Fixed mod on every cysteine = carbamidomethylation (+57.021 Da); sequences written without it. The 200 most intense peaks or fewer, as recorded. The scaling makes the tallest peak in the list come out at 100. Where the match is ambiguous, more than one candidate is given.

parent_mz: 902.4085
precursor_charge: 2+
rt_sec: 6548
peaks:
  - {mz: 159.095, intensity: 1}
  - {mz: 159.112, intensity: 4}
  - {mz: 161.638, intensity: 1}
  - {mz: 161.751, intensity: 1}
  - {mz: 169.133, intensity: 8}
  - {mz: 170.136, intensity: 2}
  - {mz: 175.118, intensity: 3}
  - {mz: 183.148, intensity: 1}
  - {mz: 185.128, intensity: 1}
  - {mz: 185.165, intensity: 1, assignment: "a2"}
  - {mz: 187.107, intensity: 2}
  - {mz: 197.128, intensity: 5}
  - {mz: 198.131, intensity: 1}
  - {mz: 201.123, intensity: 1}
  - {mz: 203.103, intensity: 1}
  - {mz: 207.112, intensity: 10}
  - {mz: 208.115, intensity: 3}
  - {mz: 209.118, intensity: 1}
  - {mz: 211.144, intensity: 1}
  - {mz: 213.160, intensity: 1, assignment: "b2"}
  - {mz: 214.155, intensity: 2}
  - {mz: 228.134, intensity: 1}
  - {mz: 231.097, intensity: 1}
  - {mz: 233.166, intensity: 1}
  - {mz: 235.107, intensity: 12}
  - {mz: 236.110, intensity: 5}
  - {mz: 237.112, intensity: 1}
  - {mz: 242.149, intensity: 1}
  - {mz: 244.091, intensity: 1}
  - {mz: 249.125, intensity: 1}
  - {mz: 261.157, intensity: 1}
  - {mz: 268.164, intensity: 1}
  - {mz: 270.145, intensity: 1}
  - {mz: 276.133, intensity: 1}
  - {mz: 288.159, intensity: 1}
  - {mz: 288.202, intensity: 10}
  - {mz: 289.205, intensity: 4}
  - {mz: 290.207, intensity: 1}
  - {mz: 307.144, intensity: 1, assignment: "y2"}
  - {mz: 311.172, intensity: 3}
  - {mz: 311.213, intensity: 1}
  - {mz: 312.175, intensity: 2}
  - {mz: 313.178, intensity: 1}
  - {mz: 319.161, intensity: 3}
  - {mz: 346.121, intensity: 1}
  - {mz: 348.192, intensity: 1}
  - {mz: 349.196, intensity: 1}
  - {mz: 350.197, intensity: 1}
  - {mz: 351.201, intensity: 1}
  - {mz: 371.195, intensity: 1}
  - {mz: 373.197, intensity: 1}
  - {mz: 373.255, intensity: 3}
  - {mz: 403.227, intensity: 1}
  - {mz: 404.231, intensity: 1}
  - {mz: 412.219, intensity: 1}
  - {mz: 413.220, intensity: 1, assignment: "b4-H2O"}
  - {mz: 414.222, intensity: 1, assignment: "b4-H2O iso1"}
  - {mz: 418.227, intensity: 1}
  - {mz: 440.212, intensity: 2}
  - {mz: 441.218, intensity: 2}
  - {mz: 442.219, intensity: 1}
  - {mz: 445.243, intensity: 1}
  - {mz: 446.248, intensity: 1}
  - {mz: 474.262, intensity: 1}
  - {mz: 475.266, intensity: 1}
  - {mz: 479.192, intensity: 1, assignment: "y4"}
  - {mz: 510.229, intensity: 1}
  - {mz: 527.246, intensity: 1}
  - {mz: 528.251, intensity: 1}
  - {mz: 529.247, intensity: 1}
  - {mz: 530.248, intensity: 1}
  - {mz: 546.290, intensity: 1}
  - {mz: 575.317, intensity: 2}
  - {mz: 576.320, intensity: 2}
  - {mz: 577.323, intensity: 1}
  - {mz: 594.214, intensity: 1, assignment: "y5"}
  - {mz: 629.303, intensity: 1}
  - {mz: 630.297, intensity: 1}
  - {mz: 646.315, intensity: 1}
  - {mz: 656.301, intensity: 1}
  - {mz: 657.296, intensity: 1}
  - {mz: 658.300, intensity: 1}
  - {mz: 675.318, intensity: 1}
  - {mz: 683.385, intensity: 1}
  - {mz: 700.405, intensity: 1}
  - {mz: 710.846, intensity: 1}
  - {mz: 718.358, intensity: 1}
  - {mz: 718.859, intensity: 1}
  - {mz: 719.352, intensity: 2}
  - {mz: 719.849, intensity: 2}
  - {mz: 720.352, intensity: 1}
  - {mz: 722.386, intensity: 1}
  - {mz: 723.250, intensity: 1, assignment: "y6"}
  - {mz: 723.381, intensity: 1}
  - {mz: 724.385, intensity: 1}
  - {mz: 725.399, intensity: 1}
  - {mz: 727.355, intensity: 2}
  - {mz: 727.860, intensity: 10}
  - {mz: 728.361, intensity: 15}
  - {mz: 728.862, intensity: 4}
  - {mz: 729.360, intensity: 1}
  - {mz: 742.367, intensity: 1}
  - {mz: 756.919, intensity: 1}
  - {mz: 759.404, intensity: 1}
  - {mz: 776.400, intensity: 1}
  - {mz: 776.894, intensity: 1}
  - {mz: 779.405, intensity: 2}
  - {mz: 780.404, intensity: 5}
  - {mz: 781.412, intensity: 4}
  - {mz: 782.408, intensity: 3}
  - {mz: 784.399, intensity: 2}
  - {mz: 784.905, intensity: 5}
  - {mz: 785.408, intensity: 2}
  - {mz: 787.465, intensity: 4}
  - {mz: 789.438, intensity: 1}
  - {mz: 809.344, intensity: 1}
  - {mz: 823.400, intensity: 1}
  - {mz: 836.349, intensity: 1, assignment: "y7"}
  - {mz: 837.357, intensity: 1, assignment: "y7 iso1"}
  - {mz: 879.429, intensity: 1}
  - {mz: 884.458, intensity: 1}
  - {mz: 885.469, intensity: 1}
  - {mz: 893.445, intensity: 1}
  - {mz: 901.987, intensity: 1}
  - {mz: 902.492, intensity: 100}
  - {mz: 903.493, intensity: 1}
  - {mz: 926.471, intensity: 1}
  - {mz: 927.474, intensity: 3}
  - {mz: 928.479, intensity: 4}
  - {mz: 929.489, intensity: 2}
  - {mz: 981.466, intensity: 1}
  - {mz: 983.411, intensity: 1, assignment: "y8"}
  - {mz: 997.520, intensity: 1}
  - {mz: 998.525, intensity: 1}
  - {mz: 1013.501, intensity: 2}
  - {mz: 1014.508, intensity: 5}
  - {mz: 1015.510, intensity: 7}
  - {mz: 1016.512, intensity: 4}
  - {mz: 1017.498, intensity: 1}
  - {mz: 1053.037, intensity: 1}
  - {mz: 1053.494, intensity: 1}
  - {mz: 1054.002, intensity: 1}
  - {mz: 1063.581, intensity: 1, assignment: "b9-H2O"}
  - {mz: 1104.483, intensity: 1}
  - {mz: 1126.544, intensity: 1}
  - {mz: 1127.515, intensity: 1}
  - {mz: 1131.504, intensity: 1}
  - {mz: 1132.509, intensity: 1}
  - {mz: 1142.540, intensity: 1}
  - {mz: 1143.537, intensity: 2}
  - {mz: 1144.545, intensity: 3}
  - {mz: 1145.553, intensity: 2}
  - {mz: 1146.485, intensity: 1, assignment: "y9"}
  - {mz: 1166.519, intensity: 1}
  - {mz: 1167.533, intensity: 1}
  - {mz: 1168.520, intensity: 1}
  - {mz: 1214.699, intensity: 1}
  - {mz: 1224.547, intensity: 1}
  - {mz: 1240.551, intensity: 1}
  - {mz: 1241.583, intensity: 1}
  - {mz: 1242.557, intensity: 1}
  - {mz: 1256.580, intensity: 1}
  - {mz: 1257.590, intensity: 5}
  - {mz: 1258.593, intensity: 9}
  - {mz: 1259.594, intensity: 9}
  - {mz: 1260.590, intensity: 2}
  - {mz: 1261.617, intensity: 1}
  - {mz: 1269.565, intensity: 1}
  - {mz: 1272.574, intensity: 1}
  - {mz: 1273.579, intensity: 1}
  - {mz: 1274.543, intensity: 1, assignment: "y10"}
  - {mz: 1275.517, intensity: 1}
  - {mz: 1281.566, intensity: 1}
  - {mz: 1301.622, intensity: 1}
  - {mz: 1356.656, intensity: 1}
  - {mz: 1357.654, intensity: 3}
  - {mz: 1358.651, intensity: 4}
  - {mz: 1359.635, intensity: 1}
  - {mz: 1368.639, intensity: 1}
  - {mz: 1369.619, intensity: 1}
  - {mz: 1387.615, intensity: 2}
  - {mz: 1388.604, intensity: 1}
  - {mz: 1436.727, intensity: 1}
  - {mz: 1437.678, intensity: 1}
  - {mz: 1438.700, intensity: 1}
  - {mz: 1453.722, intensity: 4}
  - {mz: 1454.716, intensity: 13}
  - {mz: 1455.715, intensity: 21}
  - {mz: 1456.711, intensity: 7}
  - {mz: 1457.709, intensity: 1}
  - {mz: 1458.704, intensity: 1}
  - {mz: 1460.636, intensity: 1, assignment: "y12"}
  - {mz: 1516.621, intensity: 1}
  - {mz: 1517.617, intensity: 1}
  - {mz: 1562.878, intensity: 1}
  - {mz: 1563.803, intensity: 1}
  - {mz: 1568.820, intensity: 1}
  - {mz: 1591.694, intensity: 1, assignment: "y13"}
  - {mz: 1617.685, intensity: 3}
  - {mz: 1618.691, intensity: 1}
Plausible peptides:
  VLMSVQYFLEDGDCK - probable, 90%
PTMs: only the fixed ones
Calculated monoisotopic mass: 1802.8219 Da
Precursor error: -10.8 ppm
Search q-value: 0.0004
Protein match: protein kinase C (Prkcd, A0A9J7F2F1)
Species: Cricetulus griseus
Measured neutral mass: 1802.802 Da
Order not shown by the fragments: V1-L2, S4-V5, G12-D13, C14-K15

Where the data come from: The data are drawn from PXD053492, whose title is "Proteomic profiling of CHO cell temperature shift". Source species: Cricetulus griseus. The sample: strain: CHO-K1 (monoclonal antibody producing); material: cells; medium: SFM-II; treatment: 37 °C (no shift). The proteins underwent trypsin digestion. Recorded with HCD fragmentation (instrument: Orbitrap Eclipse).